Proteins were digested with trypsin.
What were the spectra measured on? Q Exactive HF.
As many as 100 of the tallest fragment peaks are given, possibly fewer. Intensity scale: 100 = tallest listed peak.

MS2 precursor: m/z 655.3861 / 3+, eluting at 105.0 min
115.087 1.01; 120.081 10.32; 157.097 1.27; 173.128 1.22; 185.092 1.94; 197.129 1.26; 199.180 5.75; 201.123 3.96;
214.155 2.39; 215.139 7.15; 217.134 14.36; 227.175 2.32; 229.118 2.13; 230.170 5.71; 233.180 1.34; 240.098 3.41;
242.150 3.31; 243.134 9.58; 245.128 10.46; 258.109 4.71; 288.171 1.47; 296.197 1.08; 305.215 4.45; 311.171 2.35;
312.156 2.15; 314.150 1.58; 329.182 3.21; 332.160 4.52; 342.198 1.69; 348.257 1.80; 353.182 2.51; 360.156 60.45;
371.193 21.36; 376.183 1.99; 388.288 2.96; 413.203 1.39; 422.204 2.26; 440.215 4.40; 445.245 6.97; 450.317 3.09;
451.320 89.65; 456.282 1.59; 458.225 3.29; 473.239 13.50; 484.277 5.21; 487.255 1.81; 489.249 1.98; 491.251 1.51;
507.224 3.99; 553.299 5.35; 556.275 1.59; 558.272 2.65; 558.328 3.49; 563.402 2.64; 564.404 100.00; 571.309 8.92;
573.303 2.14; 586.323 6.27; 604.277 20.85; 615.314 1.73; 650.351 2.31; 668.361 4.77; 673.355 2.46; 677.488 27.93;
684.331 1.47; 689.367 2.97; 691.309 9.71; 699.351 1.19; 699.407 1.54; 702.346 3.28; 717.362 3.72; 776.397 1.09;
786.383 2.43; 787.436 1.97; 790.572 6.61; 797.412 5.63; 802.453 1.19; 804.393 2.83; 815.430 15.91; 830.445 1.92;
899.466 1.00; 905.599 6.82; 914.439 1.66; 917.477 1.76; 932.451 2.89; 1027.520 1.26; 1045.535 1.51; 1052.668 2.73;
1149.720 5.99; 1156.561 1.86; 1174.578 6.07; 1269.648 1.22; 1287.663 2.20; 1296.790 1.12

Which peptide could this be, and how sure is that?
IEQLSPFPFDLLLK(tmtpro) - 99%

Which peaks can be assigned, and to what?
451.320 y1, 564.404 y2, 677.488 y3, 790.572 y4, 905.599 y5, 1052.668 y6, 1149.720 y7, 1296.790 y8, 243.134 b2, 371.193 b3, 484.277 b4, 571.309 b5, 668.361 b6, 815.430 b7, 1174.578 b10, 1287.663 b11, 353.182 b3-H2O, 553.299 b5-H2O, 650.351 b6-H2O, 797.412 b7-H2O, 1156.561 b10-H2O, 1269.648 b11-H2O, 215.139 a2, 456.282 a4, 787.436 a7, 157.097 SP-CO internal, 173.128 LS-CO internal, 185.092 SP internal, 199.180 LL-CO internal, 201.123 LS internal, 214.155 QL-CO internal, 217.134 PF-CO internal, 227.175 LL internal, 229.118 DL internal, 240.098 EQ-H2O internal, 242.150 QL internal, 245.128 PF internal, 258.109 EQ internal, 311.171 QLS-H2O internal, 314.150 SPF-H2O internal, 329.182 QLS internal, 332.160 SPF internal, 360.156 PFD internal, 445.245 LSPF internal, 458.225 EQLS internal, 473.239 PFDL internal, 489.249 PFPF internal, 507.224 FPFD internal, 586.323 PFDLL internal, 604.277 PFPFD internal, 699.407 PFDLLL internal, 717.362 PFPFDL internal, 120.081 Imm-F, 305.215 whole tag

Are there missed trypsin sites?
It has none.

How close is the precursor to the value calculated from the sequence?
From the calculated m/z, 655.3858, an error of +0.5 ppm follows.

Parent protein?
2-oxoglutarate dehydrogenase complex component E1 (Ogdh, Q5XI78), residues 930 to 943; it is shared, with other genes numbering 1.